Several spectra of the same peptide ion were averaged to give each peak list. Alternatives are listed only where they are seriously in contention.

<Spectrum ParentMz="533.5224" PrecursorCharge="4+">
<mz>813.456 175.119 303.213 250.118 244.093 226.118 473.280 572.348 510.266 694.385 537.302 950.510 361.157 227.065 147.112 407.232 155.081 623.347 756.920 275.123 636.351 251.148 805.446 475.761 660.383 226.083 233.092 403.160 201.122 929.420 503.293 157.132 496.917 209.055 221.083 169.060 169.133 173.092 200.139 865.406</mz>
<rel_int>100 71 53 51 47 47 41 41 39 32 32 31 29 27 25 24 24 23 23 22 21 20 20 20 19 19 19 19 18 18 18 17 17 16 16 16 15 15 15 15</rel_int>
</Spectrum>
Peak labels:
mz,ion
175.119,y1
303.213,y2
503.293,y4
813.456,y7
407.232,y7 2+
950.510,y8
475.761,y8 2+
636.351,y11 2+
756.920,y14 2+
805.446,y15 2+
537.302,y15 3+
244.093,b2
226.083,b2-H2O
227.065,b2-NH3
155.081,PG internal
226.118,PGA internal
251.148,IH internal
275.123,HH internal
Peptide call: DQN[Deamidated]YPGAIAIHHPNVAEKR [99%]
Formula: C93H143N29O29; Calculated mass: 2130.0607 Da

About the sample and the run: Biological source: Escherichia coli. These are HCD spectra.